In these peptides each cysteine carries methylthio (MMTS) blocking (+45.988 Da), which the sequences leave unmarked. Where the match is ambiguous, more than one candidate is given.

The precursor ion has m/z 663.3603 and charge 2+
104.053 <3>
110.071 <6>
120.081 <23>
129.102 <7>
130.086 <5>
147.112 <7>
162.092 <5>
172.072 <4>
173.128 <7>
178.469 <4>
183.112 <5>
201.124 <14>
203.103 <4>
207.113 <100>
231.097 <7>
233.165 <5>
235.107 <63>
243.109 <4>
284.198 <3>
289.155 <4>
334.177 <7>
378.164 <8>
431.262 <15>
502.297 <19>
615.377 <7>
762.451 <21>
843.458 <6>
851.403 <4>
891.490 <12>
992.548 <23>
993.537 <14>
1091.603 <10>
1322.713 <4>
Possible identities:
1. SFVTEFLAGNLK [high, 99%]
Molecular formula: C62H96N14O18
Calculated mass: 1324.7027 Da
Cleavages seen: 8 of 11
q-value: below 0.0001
Protein's organism: Diaphorina citri
Measured neutral mass: 1324.706 Da
Residues the ladder does not order: S1-F2, G9-L11
Assigned peaks:
120.08	Imm-F
129.10	y1-18
130.09	y1-17
147.11	y1
172.07	internal GN
173.13	internal VT-28
183.11	internal VT-18
201.12	internal VT
203.10	internal TE-28
207.11	a2
231.10	internal TE
235.11	b2
243.11	internal AGN
334.18	b3
378.16	internal TEF
431.26	y4
502.30	y5
615.38	y6
762.45	y7
891.49	y8
992.55	y9
1091.60	y10

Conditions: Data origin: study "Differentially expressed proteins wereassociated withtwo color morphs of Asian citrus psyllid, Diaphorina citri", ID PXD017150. Source organism: Diaphorina citri. Enzymatic digestion was performed using trypsin. Data were collected on Q Exactive.